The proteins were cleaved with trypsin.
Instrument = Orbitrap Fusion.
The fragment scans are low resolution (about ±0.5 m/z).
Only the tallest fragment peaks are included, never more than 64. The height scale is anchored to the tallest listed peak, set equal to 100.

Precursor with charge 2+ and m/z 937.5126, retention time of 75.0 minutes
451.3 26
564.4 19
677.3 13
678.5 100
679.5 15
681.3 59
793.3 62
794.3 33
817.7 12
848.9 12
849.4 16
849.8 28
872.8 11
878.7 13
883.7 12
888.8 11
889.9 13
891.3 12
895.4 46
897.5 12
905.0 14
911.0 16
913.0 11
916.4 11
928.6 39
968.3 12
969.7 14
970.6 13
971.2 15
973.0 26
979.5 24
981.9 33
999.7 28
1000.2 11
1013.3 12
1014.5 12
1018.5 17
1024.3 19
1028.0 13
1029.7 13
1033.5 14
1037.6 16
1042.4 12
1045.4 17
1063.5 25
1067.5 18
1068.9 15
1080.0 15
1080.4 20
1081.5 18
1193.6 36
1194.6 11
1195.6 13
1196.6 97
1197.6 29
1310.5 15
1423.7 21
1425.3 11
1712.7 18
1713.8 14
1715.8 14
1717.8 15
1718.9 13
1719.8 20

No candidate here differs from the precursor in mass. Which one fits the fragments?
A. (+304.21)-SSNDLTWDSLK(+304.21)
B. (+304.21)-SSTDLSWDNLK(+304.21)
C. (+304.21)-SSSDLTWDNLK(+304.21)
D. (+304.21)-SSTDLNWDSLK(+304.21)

Candidate C, (+304.21)-SSSDLTWDNLK(+304.21).

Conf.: firm, 99%
Fragment assignments:
  564.4 y2
  678.5 y3
  793.3 y4
  979.5 y5
  1080.4 y6
  1193.6 y7
  681.3 b4
  895.4 b6
  1196.6 b8
  1310.5 b9
  1423.7 b10
  451.3 y1 or a2
  1063.5 b7-H2O or y6-NH3
  928.6 precursor-H2O^2
  679.5 y3 M+1
  1194.6 y7 M+1
  1197.6 b8 M+1